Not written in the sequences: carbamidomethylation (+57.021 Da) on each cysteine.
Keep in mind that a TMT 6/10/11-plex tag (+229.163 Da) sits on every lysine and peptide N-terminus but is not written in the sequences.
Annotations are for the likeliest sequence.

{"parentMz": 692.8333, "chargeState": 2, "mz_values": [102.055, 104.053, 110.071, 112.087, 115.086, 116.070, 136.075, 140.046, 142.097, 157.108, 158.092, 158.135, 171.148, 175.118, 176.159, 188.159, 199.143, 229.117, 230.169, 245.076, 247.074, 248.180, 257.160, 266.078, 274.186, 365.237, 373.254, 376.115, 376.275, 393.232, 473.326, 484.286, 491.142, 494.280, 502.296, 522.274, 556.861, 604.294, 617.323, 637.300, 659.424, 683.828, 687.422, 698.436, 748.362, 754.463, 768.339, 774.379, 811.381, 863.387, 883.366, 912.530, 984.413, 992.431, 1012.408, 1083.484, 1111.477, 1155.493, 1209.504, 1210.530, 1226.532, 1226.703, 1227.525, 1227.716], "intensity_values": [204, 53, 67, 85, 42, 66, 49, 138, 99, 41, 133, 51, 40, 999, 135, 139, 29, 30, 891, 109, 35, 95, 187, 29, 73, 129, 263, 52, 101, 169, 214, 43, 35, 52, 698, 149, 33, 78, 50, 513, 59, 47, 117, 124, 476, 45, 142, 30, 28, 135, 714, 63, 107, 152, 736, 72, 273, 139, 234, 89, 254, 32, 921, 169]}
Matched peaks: 175.118 [y1 +R], 274.186 [y2 +V], 373.254 [y3 +V], 502.296 [y4 +E], 617.323 [y5 +D], 748.362 [y6 +M], 863.387 [y7 +D], 992.431 [y8 +E], 393.232 [b1 +Y], 522.274 [b2 +E], 637.300 [b3 +D], 768.339 [b4 +M], 883.366 [b5 +D], 1012.408 [b6 +E], 1111.477 [b7 +V], 157.108 [y1-H2O], 158.092 [y1-NH3], 257.160 [y2-NH3], 484.286 [y4-H2O], 365.237 [a1], 494.280 [a2], 984.413 [a6], 1083.484 [a7], 683.828 [precursor-H2O++], 171.148 [internal VV-CO], 199.143 [internal VV], 229.117 [internal EV], 245.076 [internal ED], 247.074 [internal DM], 376.115 [internal EDM], 491.142 [internal EDMD], 102.055 [Imm-E], 104.053 [Imm-M], 112.087 [Imm-R-NH3], 136.075 [Imm-Y], 230.169 [cleaved tag]
Matches:
1. YEDMDEVVR, probability 99%
Modified residues: only the fixed ones | Chemical formula: C56[13C]4H94N13[15N]O21S | Theoretical neutral mass: 1383.6543 Da | Error: -1.6 ppm | Backbone bonds with an ion: 8 of 8 | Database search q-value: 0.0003 | Organism: Nematostella vectensis | Observed mass: 1383.652 Da | Order not fixed by the main ion series: none

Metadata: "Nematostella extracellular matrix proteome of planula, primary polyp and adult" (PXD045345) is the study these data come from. The sample originates from Nematostella vectensis. Recorded for this sample: material: decellularized mesoglea (extracellular matrix). The digestion used trypsin. Measurements were performed with Q Exactive as the instrument.